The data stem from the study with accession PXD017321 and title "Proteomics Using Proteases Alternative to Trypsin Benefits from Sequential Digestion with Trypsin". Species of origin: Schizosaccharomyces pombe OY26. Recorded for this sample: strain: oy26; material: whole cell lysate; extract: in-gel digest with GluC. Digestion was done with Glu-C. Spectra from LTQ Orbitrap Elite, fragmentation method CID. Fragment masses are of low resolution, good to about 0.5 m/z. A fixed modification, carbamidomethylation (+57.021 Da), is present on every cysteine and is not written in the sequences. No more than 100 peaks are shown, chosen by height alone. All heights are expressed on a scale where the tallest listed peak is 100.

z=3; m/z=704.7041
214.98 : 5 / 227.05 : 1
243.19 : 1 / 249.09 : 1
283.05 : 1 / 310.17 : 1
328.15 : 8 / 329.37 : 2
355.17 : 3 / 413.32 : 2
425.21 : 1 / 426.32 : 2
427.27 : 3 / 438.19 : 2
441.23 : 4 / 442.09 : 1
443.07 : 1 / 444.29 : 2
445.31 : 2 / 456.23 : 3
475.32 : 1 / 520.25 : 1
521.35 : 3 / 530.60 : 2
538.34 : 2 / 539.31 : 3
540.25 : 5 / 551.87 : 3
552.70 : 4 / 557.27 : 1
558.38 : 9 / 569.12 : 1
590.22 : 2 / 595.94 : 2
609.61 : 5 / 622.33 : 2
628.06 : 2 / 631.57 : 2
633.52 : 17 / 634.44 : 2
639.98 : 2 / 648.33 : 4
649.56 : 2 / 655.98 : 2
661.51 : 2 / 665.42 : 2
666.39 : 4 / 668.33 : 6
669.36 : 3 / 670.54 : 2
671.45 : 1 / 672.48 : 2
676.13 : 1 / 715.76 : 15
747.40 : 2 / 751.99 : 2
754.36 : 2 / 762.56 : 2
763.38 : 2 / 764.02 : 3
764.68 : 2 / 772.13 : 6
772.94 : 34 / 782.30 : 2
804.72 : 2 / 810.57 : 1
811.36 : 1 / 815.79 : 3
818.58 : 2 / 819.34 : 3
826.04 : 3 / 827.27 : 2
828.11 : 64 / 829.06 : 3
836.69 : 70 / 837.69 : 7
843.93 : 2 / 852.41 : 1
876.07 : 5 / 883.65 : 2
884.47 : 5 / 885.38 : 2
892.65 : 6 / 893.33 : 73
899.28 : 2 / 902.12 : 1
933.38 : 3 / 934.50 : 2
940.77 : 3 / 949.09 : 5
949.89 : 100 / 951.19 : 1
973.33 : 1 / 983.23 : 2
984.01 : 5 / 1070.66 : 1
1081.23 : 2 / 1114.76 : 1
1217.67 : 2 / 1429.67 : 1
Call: TLLIQNPDSFVHVKGDVTE (99%)
Modifications: none
Molecular formula: C94H150N24O31
Calculated monoisotopic mass: 2111.0899 Da
Mass error: +0.3 ppm
Share of listed intensity explained: 53%
From protein: Uncharacterized oxidoreductase C30D10.05c (SPBC30D10.05c, O14351)
Organism: Schizosaccharomyces pombe
Order taken from the database: T1-L2, Q5-N6, P7-D8, S9-V11, H12-V13, K14-E19
Peaks accounted for: 214.98 is b2, 328.15 is b3, 441.23 is b4, 442.09 is b4 M+1, 558.38 is y15³⁺, 609.61 is y11²⁺, 633.52 is y17³⁺, 648.33 is y6, 666.39 is b6-NH3, 715.76 is y13²⁺, 836.69 is y15²⁺, 884.47 is y8, 885.38 is y8 M+1, 893.33 is y16²⁺, 949.89 is y17²⁺